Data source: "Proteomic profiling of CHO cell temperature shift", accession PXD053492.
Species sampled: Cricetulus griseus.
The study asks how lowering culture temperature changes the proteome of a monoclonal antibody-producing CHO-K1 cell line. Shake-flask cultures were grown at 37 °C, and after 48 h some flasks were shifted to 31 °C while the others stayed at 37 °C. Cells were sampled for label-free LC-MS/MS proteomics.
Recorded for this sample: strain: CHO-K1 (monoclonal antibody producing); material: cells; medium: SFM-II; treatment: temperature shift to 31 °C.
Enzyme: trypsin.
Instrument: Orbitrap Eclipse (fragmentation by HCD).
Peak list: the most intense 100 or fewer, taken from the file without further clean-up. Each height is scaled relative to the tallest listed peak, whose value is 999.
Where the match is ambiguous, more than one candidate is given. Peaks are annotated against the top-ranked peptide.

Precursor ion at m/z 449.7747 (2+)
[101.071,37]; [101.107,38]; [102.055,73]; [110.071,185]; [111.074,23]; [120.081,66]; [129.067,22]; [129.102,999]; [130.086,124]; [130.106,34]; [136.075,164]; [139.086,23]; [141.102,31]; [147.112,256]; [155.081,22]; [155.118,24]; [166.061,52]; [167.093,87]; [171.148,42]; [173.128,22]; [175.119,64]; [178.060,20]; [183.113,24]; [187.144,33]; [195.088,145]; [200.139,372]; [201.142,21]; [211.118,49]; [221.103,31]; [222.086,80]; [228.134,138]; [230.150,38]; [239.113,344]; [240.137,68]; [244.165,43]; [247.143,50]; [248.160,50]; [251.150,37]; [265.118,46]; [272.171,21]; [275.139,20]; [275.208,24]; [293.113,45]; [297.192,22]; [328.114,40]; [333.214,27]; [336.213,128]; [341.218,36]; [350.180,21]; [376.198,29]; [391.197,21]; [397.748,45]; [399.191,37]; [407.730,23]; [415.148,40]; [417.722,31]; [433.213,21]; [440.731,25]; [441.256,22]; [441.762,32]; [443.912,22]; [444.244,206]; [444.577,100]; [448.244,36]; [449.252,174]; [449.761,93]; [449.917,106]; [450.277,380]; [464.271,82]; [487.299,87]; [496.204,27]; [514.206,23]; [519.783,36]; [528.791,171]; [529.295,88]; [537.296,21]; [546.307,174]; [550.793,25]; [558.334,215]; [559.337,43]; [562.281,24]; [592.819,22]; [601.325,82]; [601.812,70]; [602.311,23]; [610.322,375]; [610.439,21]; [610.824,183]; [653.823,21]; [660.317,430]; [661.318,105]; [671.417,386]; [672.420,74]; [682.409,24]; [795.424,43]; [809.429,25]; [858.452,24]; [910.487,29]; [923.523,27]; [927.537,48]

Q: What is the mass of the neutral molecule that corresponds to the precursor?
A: The calculation (m/z − 1.00728) × 2 returns 897.535 Da.

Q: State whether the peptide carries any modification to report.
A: None to report.

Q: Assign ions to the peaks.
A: y1+ +R = 175.119 | y2+ +P = 272.171 | y4+ +SK = 487.299 | y5+ +A = 558.334 | y6+ +L = 671.417 | y6++ = 336.213 | b2+ +NI = 228.134 | b3+ +L = 341.218 | a2+ = 200.139 | immonium K = 101.107 | a2+ 13C = 201.142 | y5+ 13C = 559.337 | y6+ 13C = 672.420

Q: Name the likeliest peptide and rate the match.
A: NILASKPR
Reliability: 0.99
Alternatives: none